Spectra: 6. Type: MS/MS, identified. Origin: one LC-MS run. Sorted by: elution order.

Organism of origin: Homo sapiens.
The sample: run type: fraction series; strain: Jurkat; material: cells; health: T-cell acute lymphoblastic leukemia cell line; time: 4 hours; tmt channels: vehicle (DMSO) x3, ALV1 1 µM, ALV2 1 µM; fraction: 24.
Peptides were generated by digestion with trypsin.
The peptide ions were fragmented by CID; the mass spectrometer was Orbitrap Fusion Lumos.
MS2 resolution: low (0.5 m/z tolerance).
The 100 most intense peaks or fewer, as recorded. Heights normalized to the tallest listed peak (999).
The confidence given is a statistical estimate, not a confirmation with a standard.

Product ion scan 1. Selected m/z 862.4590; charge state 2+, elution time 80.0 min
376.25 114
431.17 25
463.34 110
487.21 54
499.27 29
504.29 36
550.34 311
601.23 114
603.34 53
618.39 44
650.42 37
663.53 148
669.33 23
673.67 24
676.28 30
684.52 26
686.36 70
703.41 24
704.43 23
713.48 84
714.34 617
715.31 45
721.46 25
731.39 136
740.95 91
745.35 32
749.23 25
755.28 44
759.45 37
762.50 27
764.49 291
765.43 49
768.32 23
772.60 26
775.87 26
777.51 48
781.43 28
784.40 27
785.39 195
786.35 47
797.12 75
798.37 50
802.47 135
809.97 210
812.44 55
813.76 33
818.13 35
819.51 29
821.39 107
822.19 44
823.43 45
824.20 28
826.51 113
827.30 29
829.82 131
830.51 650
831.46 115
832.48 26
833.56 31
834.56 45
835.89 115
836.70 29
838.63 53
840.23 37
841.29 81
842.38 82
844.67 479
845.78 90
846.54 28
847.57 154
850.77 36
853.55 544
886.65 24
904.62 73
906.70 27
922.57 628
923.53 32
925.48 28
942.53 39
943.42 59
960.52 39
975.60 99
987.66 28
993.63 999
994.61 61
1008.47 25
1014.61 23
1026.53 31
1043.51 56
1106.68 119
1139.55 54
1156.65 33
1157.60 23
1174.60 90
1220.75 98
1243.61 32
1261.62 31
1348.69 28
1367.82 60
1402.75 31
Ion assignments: 376.25 y1 +K(tmt), 463.34 y2 +S, 550.34 y3 +S, 663.53 y4 +L, 764.49 y5 +T, 922.57 y7 +GT, 993.63 y8 +A, 1106.68 y9 +I, 1220.75 y10 +N, 1367.82 y11 +M(ox), 740.95 y12^2 +L, 504.29 b4, 618.39 b5 +N, 731.39 b6 +I, 802.47 b7 +A, 960.52 b9 +GT, 1174.60 b11 +TL, 1261.62 b12 +S, 1348.69 b13 +S, 847.57 y6-H2O, 904.62 y7-H2O, 975.60 y8-H2O, 487.21 b4-NH3, 601.23 b5-NH3, 713.48 b6-H2O, 714.34 b6-NH3, 784.40 b7-H2O, 785.39 b7-NH3, 842.38 b8-NH3, 942.53 b9-H2O, 943.42 b9-NH3, 1043.51 b10-H2O, 1156.65 b11-H2O, 1243.61 b12-H2O, 703.41 a6, 853.55 prec-H2O^2, 715.31 b6-NH3 isotope, 765.43 y5 isotope, 786.35 b7-NH3 isotope, 923.53 y7 isotope, 994.61 y8 isotope
Likeliest peptide: QDLM(ox)NIAGTTLSSK(tmt) 0.99
Matched intensity: 61%

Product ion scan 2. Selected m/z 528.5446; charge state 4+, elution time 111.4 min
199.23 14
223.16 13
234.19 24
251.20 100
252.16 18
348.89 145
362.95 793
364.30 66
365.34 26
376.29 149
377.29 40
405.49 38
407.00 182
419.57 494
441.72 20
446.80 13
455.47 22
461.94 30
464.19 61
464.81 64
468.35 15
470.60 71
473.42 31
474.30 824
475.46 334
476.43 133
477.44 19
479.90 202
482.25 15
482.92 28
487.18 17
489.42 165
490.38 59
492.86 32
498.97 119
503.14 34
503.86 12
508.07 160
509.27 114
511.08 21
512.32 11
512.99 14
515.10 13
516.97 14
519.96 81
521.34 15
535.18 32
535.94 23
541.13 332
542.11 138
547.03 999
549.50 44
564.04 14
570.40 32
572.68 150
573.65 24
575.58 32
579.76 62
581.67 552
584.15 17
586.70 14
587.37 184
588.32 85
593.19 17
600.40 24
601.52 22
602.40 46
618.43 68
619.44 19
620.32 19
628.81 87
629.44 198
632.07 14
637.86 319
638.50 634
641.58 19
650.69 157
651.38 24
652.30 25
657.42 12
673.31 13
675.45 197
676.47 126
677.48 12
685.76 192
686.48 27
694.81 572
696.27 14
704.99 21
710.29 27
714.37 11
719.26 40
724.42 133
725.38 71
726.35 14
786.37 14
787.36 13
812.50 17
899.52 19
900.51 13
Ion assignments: 376.29 y1 +K(tmt), 489.42 y2 +I, 618.43 y3 +E, 675.45 y4 +G, 407.00 y5^2 +H, 508.07 y7^2 +SN(deam), 581.67 y8^2 +F, 637.86 y9^2 +L, 694.81 y10^2 +I, 547.03 y12^3 +LH, 474.30 b2 +(tmt)-ED, 587.37 b3 +L, 724.42 b4 +H, 362.95 b4^2, 419.57 b5^2 +I, 549.50 b7^2 +LF, 650.69 b9^2 +SN(deam), 479.90 b10^3 +H, 600.40 y3-H2O, 498.97 y7-H2O^2 or b11^3, 377.29 y1 isotope, 475.46 b2 isotope, 490.38 y2 isotope, 588.32 b3 isotope, 619.44 y3 isotope, 725.38 b4 isotope
Likeliest peptide: (tmt)-EDLHILFSN(deam)HGEIK(tmt) 0.95
Matched intensity: 64%

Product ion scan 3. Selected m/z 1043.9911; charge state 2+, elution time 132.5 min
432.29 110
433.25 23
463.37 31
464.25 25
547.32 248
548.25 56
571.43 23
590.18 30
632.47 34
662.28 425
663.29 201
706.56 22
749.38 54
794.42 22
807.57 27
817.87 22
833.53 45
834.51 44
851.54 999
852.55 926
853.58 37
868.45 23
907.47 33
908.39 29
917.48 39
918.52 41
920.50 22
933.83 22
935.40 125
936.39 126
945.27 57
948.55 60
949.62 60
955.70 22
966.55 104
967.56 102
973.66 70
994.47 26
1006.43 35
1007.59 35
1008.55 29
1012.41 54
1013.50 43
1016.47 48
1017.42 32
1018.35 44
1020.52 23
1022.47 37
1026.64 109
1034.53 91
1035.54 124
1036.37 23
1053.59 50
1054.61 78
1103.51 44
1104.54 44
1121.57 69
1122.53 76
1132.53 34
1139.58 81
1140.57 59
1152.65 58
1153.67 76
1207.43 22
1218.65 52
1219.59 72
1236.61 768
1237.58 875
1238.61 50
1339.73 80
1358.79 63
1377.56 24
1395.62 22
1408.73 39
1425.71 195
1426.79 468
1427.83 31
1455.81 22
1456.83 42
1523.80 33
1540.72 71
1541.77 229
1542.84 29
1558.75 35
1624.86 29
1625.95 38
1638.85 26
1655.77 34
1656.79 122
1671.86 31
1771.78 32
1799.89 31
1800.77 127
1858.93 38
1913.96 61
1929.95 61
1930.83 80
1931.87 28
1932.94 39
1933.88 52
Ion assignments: 794.42 y6, 851.54 y7 +G, 966.55 y8 +N(deam), 1053.59 y9 +S, 1152.65 y10 +V, 1425.71 y12 +SW, 1655.77 y14 +DD, 432.29 b2 +(tmt)-SD, 547.32 b3 +D, 662.28 b4 +D, 749.38 b5 +S, 935.40 b6 +W, 1034.53 b7 +V, 1121.57 b8 +S, 1236.61 b9 +N(deam), 1799.89 b14, 833.53 y7-H2O, 948.55 y8-H2O, 1408.73 y12-NH3, 1523.80 y13-NH3, 1638.85 y14-NH3, 917.48 b6-H2O, 1016.47 b7-H2O, 1103.51 b8-H2O, 1218.65 b9-H2O, 1219.59 b9-NH3, 1377.56 b11-NH3, 907.47 a6, 1006.43 a7, 433.25 b2 isotope, 548.25 b3 isotope, 663.29 b4 isotope, 1017.42 b7-H2O isotope
Likeliest peptide: (tmt)-SDDDSWVSN(deam)GTYLELR 0.99
Matched intensity: 43%

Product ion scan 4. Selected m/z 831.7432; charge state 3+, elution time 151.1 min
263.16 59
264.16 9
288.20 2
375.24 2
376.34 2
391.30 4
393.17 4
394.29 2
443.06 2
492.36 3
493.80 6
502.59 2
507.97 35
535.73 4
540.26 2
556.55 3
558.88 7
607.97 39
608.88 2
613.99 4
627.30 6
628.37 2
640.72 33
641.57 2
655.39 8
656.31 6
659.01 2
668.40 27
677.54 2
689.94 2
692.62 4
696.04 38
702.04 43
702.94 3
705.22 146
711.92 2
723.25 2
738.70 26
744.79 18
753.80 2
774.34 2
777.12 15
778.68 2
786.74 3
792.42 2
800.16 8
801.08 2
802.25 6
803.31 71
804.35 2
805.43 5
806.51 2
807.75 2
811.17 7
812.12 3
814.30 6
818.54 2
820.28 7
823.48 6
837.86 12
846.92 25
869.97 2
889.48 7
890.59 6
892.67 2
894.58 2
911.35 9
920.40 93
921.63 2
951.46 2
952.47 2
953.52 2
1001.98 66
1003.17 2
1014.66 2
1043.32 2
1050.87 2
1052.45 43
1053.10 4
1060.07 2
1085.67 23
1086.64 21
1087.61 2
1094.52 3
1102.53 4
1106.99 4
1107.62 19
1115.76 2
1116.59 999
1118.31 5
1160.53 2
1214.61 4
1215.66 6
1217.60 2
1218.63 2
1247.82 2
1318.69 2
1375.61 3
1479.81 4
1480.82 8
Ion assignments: 263.16 y2 +PF, 1085.67 y9, 507.97 b7^2, 640.72 b10^2 +PPA, 705.22 b11^2 +E, 803.31 b13^2 +PV, 846.92 b14^2 +S, 920.40 b15^2 +F, 1001.98 b16^2 +Y, 1052.45 b17^2 +T, 696.04 b11-H2O^2
Likeliest peptide: (tmt)-ERPGSEEPPAEPVSFYTQPF 0.90
Matched intensity: 30%

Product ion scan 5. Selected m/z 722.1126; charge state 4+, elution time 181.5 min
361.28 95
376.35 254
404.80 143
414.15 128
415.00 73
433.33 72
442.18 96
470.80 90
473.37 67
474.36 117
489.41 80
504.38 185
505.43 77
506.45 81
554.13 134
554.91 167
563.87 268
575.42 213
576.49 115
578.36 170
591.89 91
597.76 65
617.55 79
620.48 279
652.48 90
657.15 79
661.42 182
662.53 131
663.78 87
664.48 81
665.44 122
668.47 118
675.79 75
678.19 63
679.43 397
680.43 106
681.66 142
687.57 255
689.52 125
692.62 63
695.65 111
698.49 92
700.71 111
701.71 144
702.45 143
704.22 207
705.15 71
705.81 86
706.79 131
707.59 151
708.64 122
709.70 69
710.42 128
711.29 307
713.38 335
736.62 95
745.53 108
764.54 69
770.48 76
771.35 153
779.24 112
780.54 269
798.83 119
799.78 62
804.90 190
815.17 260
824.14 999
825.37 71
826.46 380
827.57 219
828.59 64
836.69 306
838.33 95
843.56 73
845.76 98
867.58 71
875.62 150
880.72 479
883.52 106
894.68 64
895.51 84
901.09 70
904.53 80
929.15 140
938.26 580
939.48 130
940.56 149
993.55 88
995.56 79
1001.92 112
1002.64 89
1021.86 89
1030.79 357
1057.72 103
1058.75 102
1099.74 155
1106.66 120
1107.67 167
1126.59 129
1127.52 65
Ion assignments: 361.28 y3 +VSR, 474.36 y4 +L, 575.42 y5 +T, 745.53 y7 +GL, 665.44 y12^2, 780.54 y14^2 +ET, 824.14 y15^2 +S, 880.72 y16^2 +I, 938.26 y17^2 +D, 1030.79 y19^2 +GQ, 578.36 b4, 679.43 b5 +T, 826.46 b6 +F, 883.52 b7 +G, 1126.59 b9 +QD, 779.24 b13^2, 1099.74 b19^2, 661.42 b5-H2O, 680.43 b5 isotope, 827.57 b6 isotope, 1127.52 b9 isotope
Likeliest peptide: (tmt)-GAGYTFGQDISETFNHAN(deam)GLTLVSR 0.85 / (tmt)-GAGYTFGQDISETFN(deam)HANGLTLVSR 0.10
Too few site-determining ions to place the modification firmly.
Matched intensity: 36%

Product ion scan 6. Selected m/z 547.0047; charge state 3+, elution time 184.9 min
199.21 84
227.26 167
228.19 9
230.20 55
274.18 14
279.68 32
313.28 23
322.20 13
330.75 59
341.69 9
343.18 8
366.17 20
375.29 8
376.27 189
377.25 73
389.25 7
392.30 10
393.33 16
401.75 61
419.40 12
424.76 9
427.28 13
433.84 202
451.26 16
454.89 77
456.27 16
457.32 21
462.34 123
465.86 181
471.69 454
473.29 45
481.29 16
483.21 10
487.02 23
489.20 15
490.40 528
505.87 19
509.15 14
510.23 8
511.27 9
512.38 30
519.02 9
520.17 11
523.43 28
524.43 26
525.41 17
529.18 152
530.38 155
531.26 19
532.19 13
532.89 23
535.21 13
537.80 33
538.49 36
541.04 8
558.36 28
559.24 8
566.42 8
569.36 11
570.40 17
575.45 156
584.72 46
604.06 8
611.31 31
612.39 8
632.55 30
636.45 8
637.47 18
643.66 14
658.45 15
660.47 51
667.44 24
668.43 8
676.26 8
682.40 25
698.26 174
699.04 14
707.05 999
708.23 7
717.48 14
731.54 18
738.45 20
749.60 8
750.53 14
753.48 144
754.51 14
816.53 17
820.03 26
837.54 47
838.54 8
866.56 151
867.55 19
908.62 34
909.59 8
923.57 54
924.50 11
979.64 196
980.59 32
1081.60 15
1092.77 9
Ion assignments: 376.27 y1 +K(tmt), 490.40 y2 +N, 660.47 y4 +LG, 330.75 y4^2, 487.02 y8^2, 707.05 y12^2, 227.26 b2 +IL, 538.49 b5 +PTL, 667.44 b6 +E, 738.45 b7 +A, 837.54 b8 +V, 908.62 b9 +A, 454.89 b9^2, 979.64 b10 +A, 575.45 b12^2 +LG, 632.55 b13^2 +N, 473.29 y2-NH3, 530.38 y3-NH3, 199.21 a2, 531.26 y3-NH3 isotope, 668.43 b6 isotope, 838.54 b8 isotope, 909.59 b9 isotope, 980.59 b10 isotope
Likeliest peptide: ILPTLEAVAALGNK(tmt) 0.99
Matched intensity: 52%